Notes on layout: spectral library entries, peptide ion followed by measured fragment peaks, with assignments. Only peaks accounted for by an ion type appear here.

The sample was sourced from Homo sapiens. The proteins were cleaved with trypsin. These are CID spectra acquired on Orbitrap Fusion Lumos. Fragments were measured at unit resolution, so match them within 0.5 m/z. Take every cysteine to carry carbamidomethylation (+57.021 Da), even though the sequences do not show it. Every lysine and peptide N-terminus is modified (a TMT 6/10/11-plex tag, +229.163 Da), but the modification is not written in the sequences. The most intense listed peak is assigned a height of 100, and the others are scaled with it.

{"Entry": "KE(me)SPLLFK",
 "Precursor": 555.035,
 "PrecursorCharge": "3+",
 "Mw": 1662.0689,
 "peak_list": [[365.78,64,"b2++"],[376.27,20,"y1"],[409.34,70,"b3++"],[423.88,9,"y5++"],[514.41,100,"b5++"],[523.33,57,"y2"],[524.31,11,"y2 iso1"],[549.05,30,"prec-H2O+++"],[570.94,52,"b6++"],[636.42,42,"y3"],[637.38,8,"y3 iso1"],[644.54,21,"b7++"],[749.48,8,"y4"],[817.43,9,"b3"],[846.53,36,"y5"],[847.53,12,"y5 iso1"],[933.55,16,"y6"]]}
Confidence: fairly confident, 90%